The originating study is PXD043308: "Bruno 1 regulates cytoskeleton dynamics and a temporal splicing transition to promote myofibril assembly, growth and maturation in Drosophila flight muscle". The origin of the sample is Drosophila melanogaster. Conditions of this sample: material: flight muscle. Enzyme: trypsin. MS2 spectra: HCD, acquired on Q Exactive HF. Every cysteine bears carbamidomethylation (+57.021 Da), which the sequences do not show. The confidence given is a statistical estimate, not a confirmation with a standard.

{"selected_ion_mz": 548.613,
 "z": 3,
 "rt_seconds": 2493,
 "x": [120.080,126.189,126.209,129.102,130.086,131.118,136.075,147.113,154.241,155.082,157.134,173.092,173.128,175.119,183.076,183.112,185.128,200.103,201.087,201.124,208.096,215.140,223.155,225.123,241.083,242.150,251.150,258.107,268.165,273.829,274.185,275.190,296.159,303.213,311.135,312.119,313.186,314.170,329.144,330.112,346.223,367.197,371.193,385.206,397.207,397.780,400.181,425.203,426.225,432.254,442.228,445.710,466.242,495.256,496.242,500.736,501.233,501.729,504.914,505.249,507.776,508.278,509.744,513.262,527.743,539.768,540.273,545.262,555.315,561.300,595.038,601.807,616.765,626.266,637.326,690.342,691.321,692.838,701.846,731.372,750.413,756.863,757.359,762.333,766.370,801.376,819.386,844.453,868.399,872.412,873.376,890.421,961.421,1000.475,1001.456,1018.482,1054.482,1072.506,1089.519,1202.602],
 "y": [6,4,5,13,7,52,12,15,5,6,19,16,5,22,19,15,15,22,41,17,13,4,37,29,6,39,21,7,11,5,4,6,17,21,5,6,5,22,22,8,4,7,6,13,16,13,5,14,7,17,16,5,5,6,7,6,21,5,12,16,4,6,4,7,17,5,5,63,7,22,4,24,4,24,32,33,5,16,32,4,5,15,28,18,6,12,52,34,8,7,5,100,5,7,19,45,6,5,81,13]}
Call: IQEAIAQAEEEERK
ID confidence: 99%
Could also be: n/a
Mods: none
Elemental formula: C68H114N20O27
Calculated monoisotopic mass: 1642.8162 Da
Protein: Hsp90 co-chaperone Cdc37 (Cdc37, Q24276)
Position in protein: 267-280
Ions assigned: 129.102 (y1-H2O+); 130.086 (y1-NH3+); 147.113 (y1+); 157.134 (int AI-CO); 173.092 (int EA-CO); 183.076 (int EA-H2O); 185.128 (int AI); 200.103 (int AQ); 201.087 (int EA); 225.123 (b2-NH3+); 242.150 (b2+); 258.107 (int QE); 296.159 (int EAI-H2O); 303.213 (y2+); 311.135 (int QEA-H2O); 313.186 (int IAQ); 314.170 (int EAI); 329.144 (int QEA); 371.193 (b3+); 385.206 (int EAIA); 400.181 (int AQAE); 425.203 (b4-NH3+); 432.254 (y3+); 442.228 (b4+); 445.710 (y7++); 500.736 (y8-H2O++); 501.233 (y8-NH3++); 509.744 (y8++); 545.262 (y9++); 555.315 (b5+); 561.300 (y4+); 601.807 (y10++); 637.326 (y11++); 690.342 (y5+); 692.838 (y12-H2O++); 701.846 (y12++); 756.863 (y13-H2O++); 757.359 (y13-NH3++); 801.376 (y6-H2O+); 819.386 (y6+); 872.412 (y7-H2O+); 890.421 (y7+); 1000.475 (y8-H2O+); 1001.456 (y8-NH3+); 1018.482 (y8+); 1089.519 (y9+); 1202.602 (y10+)